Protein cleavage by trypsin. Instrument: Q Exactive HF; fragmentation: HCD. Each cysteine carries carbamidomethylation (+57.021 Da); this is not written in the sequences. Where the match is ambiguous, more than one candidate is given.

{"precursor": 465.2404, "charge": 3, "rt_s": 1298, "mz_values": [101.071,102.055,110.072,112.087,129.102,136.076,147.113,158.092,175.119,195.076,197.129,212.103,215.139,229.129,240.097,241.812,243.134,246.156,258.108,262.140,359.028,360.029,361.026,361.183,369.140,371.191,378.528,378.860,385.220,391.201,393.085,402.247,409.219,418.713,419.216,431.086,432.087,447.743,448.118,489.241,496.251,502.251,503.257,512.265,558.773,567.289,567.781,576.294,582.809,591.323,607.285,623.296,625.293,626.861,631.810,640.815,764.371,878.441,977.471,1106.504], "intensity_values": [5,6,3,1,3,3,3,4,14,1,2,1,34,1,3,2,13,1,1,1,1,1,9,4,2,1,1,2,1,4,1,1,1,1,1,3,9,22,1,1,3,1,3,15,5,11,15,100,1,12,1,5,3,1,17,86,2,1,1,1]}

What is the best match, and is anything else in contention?
LEQEIRESYAR (high, 99%)

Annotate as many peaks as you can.
immonium Q at 101.07, immonium E at 102.06, immonium R-17 at 112.09, immonium Y at 136.08, y1-17 at 158.09, y1 at 175.12, a2 at 215.14, y2-17 at 229.13, int. EQ-18 at 240.10, b2 at 243.13, y2 at 246.16, int. EQ at 258.11, b3 at 371.19, y6^2 at 391.20, y3 at 409.22, y7^2 at 447.74, y4 at 496.25, y8-18^2 at 503.26, y8^2 at 512.27, y9-18^2 at 567.29, y9-17^2 at 567.78, y9^2 at 576.29, y5-18 at 607.29, y5 at 625.29, y10-18^2 at 631.81, y10^2 at 640.82, y6-17 at 764.37

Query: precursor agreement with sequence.
The calculated value is m/z 465.2405, and the resulting error is -0.3 ppm.

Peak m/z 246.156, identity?
m/z 246.156 is identified as y2, representing the last 2 residues (AR), charge 1+.

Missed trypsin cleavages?
1 skipped, after R6.